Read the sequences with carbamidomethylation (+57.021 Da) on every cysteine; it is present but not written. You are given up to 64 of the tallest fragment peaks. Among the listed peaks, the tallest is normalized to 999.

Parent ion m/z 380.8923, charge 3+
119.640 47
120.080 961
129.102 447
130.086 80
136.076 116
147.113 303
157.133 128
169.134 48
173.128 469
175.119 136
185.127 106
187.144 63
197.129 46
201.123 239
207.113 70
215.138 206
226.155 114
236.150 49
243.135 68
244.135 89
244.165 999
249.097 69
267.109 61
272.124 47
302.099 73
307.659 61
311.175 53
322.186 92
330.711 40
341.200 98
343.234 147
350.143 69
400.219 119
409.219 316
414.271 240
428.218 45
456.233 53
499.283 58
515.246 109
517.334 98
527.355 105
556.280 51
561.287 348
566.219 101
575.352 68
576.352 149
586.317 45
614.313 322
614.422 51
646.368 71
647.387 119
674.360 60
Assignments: 147.113 [y1 +K] | 244.165 [y2 +P] | 343.234 [y3 +V] | 414.271 [y4 +A] | 527.355 [y5 +L] | 400.219 [b4] | 499.283 [b5 +V] | 614.313 [b6 +D] | 307.659 [b6 2+] | 129.102 [y1-H2O] | 130.086 [y1-NH3] | 226.155 [y2-H2O] | 586.317 [a6] | 272.124 [internal-GDV]
Top hit: VKGDVDLAVPK
How sure: 99%
Mods: none
Mass error: +0.0 ppm
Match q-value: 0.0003

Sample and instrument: The material is from Cricetulus griseus. Sample conditions: strain: CHO-K1 (monoclonal antibody producing); material: cells; medium: SFM-II; treatment: 37 °C (no shift). Digestion enzyme: trypsin. MS/MS on Orbitrap Eclipse, fragmentation by HCD.